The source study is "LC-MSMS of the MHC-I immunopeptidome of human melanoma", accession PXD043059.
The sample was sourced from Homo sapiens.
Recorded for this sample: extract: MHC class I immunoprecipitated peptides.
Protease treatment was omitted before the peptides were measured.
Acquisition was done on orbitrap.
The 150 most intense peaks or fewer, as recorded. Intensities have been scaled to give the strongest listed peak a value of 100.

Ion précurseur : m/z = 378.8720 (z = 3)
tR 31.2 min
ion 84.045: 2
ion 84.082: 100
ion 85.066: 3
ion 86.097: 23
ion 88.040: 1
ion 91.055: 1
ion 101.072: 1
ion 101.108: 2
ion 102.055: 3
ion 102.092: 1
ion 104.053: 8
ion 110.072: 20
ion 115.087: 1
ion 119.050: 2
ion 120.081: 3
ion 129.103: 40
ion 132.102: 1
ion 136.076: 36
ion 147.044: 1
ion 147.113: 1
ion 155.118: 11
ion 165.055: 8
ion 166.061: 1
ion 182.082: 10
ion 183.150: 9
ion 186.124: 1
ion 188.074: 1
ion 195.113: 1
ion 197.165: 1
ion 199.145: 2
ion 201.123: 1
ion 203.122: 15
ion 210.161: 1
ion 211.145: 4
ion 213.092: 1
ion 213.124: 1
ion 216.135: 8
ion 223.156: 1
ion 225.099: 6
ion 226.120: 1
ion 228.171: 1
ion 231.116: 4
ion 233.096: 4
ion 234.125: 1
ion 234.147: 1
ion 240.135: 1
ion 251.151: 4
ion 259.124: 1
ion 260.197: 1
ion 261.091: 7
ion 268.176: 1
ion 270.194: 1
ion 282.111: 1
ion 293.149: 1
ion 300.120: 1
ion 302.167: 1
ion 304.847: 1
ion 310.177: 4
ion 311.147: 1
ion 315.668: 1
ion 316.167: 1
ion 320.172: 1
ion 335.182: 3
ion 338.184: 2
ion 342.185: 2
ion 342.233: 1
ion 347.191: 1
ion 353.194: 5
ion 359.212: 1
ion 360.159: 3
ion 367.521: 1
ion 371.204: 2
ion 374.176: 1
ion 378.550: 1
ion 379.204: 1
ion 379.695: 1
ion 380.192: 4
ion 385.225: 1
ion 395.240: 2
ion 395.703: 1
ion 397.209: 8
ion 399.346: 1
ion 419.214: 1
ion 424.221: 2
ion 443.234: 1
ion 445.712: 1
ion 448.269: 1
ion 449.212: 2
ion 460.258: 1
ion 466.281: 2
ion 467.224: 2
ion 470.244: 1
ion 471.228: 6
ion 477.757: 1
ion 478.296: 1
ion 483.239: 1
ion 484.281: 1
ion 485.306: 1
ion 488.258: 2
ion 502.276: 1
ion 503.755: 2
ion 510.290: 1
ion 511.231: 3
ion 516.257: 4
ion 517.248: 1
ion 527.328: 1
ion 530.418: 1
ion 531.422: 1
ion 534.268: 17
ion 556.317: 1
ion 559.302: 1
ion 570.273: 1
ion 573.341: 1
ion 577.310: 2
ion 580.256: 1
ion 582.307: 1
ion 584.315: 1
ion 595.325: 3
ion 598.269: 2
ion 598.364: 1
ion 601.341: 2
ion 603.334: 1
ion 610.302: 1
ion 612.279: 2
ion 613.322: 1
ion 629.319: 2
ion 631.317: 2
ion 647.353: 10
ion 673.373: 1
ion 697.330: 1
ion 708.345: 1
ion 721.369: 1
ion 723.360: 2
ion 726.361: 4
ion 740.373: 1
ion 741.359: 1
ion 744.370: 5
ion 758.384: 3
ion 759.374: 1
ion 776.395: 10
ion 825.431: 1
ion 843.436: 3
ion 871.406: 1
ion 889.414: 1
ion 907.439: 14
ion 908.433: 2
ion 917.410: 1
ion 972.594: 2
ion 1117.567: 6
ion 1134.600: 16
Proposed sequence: KVMEIHSKY
Conf.: very high
Elemental formula: C51H83N13O14S
Monoisotopic mass: 1133.5903 Da
Error: +3.4 ppm
Explained intensity: 60%
Backbone bonds with an ion: 8 of 8
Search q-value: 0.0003
Source protein: Histone deacetylase 4 (HDAC4, P56524)
Position in protein: 1019-1027
Neutral mass: 1133.594 Da
Ions assigned: imm(E-H2O) at 84.045; imm(K-NH3) at 84.082; imm(L/I) at 86.097; a1 at 101.108; imm(E) at 102.055; imm(M) at 104.053; imm(H) at 110.072; imm(Y) at 136.076; y1 at 182.082; b2-H2O at 210.161; b2-NH3 at 211.145; b2 at 228.171; y4-NH3(2+) at 259.124; y2-NH3 at 293.149; y2 at 310.177; y5-NH3(2+) at 315.668; internal IHS-H2O at 320.172; internal HSK-H2O at 335.182; internal IHS at 338.184; b3-NH3 at 342.185; internal HSK at 353.194; b3 at 359.212; internal VME at 360.159; internal MEI at 374.176; internal EIH at 380.192; y3 at 397.209; y7-NH3(2+) at 445.712; a4 at 460.258; internal IHSK at 466.281; internal EIHS at 467.224; b4-H2O at 470.244; b4-NH3 at 471.228; b4 at 488.258; y8(2+) at 503.755; y4-H2O at 516.257; y4 at 534.268; a5 at 573.341; b5-NH3 at 584.315; b5 at 601.341; y5 at 647.353; b6-NH3 at 721.369; y6-H2O at 758.384; y6-NH3 at 759.374; y6 at 776.395; b7 at 825.431; y7 at 907.439; p at 1134.600